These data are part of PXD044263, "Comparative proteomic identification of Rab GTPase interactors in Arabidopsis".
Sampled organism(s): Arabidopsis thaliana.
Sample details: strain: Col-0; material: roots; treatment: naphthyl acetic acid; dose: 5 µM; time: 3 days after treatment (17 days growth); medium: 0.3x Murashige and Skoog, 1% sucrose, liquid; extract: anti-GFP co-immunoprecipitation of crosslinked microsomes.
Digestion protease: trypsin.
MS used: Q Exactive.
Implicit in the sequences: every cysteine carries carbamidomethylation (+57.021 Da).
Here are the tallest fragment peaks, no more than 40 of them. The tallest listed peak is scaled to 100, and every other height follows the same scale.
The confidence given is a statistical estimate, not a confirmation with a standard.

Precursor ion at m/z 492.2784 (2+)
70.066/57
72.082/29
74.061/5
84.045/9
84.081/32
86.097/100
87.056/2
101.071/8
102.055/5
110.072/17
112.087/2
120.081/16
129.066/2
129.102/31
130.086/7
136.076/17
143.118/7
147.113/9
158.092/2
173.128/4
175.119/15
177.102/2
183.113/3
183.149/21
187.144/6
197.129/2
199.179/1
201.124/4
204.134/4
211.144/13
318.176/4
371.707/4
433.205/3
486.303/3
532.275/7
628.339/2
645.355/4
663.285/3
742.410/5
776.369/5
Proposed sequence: GALPLVDNGK [99%]
Elemental formula: C43H74N12O14
Precursor mass error: -2.5 ppm
Intensity explained: 73%
Stretches of unproven order: G1-A2
What each peak is: Imm-P (70.066); Imm-V (72.082); Imm-K-NH3 (84.081); Imm-L/I (86.097); Imm-N (87.056); a2 (101.071); b2 (129.066); y1-H2O (129.102); y1-NH3 (130.086); y1 (147.113); internal LP-CO (183.149); y2 (204.134); internal LP (211.144); y3 (318.176); y7 2+ (371.707); y4 (433.205); y5 (532.275); y6-NH3 (628.339); y6 (645.355); y7 (742.410)